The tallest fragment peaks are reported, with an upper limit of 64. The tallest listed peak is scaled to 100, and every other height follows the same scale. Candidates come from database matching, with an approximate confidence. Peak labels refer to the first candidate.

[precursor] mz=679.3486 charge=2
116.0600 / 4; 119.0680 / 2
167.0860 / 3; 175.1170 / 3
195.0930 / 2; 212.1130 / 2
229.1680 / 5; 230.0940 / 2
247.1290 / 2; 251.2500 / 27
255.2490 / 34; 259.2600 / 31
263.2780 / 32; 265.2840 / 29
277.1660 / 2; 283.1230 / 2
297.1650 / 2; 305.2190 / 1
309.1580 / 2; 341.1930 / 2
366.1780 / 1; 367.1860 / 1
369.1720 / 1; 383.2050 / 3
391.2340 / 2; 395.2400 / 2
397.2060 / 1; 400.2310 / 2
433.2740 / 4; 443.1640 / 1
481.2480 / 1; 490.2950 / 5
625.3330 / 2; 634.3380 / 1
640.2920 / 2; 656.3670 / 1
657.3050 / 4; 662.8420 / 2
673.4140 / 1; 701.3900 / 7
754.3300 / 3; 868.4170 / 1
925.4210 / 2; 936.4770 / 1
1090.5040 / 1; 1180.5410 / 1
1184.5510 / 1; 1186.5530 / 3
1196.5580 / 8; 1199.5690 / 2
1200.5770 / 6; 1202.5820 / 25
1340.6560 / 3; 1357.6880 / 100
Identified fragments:
701.3900  b(4)
490.2950  b(2)
433.2740  b(1)
657.3050  y(5)
383.2050  y(3)-NH3
175.1170  y(1)
754.3300  y(6)-NH3
925.4210  y(8)
400.2310  y(3)
640.2920  y(5)-NH3
868.4170  y(7)
Top candidate: [TMTpro]-QGPNPC[Carbamidomethyl]PQR
Assignment confidence: 90%
Molecular formula: C50[13C]7H93N17[15N]2O17S | Calculated monoisotopic mass: 1356.6893 Da | Cleavages seen: 5 of 8 | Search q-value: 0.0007 | Organism: Cricetulus griseus | Observed mass: 1356.683 Da | Residues whose order the peaks leave open: P3-N4, P5-C6, P7-Q8

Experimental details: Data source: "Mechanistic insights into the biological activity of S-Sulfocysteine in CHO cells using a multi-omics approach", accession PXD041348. The sample was taken from Cricetulus griseus. The sample: run type: fraction series; strain: CHO-K1 GS; material: cells; extract: tryptic peptides, high pH reversed-phase fraction; fraction: fraction 2. The digesting enzyme was trypsin. Data were collected on timsTOF Pro.